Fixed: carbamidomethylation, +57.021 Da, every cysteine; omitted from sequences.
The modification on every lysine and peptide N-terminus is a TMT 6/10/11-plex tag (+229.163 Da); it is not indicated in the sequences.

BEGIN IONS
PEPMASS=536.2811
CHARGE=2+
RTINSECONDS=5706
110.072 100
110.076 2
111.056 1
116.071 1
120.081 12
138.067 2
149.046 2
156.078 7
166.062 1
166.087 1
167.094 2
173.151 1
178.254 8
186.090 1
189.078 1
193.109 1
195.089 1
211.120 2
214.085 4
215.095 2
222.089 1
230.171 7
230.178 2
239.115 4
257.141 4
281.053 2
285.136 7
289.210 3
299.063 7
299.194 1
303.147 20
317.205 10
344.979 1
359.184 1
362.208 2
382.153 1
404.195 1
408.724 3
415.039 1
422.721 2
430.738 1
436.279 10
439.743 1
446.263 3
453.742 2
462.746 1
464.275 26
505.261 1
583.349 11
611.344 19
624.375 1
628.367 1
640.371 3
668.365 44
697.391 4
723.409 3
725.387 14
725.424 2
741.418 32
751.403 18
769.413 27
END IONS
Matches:
- SFFGTHF, confident, 98%
PTMs: only the fixed ones
Molecular formula: C50[13C]4H71N10[15N]O12
Theoretical neutral mass: 1070.5388 Da
Mass error: +8.2 ppm
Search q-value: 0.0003
Precursor neutral mass: 1070.548 Da
Cleavage: one end was not made by the enzyme
Order not shown by the fragments: none
Peak identities:
166.09: y1
303.15: y2
404.20: y3
317.21: b1
464.28: b2
611.34: b3
668.37: b4
769.41: b5
453.74: b6++
285.14: y2-H2O
446.26: b2-H2O
751.40: b5-H2O
289.21: a1
436.28: a2
583.35: a3
640.37: a4
741.42: a5
211.12: internal TH-CO
239.12: internal TH
110.07: H immonium
120.08: F immonium
230.17: whole tag

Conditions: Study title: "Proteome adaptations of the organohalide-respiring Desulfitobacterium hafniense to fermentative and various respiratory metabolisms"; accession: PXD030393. Sample species: Desulfitobacterium hafniense DCB-2. The sample: strain: DCB-2; material: cells; extract: OFF-Gel peptide fraction; fraction: 10. Proteins were proteolysed with trypsin. Fragment spectra were generated by HCD and measured on Orbitrap Fusion Lumos.